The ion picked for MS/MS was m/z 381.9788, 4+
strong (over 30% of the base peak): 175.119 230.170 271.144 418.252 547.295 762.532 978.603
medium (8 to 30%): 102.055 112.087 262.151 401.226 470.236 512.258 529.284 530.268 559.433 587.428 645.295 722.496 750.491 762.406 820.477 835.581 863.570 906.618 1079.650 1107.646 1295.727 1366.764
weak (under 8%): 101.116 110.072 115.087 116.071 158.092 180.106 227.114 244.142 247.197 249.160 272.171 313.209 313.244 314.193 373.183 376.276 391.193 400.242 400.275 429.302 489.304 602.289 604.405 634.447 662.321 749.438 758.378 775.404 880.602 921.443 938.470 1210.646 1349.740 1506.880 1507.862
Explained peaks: 175.12 [y1] | 418.25 [y3] | 547.30 [y4] | 662.32 [y5] | 775.40 [y6] | 938.47 [y7] | 587.43 [b1] | 750.49 [b2] | 863.57 [b3] | 978.60 [b4] | 1107.65 [b5] | 158.09 [y1-NH3] | 313.21 [y2-H2O] | 314.19 [y2-NH3] | 400.24 [y3-H2O] | 401.23 [y3-NH3] | 529.28 [y4-H2O] | 530.27 [y4-NH3] | 645.30 [y5-NH3] | 758.38 [y6-NH3] | 921.44 [y7-NH3] | 559.43 [a1] | 722.50 [a2] | 835.58 [a3] | 1079.65 [a5] | 244.14 [SR internal] | 373.18 [ESR internal] | 102.06 [imm. E] | 112.09 [imm. R-NH3] | 230.17 [cleaved tag]
Potential peptides:
* [+229.1629]-K[+229.1629]YLDESRR 99%
PTMs: a TMT 6/10/11-plex tag on the N-terminus and a TMT 6/10/11-plex tag on K1; Chemical formula: C61[13C]8H115N17[15N]2O19; Calculated monoisotopic mass: 1523.8826 Da; Error: +2.3 ppm; Intensity explained: 68%; Cleavages seen: 6 of 7; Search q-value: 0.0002; Precursor neutral mass: 1523.886 Da

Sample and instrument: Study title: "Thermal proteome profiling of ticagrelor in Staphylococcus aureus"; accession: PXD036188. This sample is of Staphylococcus aureus origin. Cells or lysate treated with ticagrelor doses, heated across a temperature range; soluble protein collected, processed by modified SP3, trypsin-digested, TMT-labelled, analysed by shotgun LC-MS/MS on a Q Exactive Orbitrap. Proteins were digested with trypsin. The instrument in this experiment was Q Exactive.